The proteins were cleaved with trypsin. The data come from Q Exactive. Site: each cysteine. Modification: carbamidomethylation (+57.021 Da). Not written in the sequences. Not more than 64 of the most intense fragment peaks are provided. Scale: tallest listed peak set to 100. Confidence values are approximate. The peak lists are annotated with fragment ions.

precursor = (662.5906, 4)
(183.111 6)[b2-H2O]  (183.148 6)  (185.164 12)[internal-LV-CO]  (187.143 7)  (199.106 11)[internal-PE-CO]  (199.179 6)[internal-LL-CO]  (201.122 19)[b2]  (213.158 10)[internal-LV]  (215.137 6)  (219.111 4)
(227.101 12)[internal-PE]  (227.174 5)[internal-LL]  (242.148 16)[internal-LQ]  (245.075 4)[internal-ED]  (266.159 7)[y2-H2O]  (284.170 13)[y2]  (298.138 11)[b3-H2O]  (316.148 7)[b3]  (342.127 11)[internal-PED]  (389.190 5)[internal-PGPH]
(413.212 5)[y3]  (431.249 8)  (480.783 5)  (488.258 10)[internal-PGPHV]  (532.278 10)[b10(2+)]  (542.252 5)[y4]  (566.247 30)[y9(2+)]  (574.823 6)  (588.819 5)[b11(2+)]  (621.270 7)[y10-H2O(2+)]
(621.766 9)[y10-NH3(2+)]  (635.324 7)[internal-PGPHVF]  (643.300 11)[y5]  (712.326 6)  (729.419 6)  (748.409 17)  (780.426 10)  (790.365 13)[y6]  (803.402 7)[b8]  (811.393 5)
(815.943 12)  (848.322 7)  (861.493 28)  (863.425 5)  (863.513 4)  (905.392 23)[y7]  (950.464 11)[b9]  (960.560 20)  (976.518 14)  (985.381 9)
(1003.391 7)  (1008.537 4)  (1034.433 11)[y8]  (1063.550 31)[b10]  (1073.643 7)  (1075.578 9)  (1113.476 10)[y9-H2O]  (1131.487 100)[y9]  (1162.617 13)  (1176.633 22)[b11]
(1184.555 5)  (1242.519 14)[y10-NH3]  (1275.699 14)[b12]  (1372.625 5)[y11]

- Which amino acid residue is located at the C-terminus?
  K, lysine.

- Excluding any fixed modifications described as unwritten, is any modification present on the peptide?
  No, none to report.

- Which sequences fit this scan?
  LSDPGPHVFLLVLQPEDFTEEHK - 0.99

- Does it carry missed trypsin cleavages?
  None present.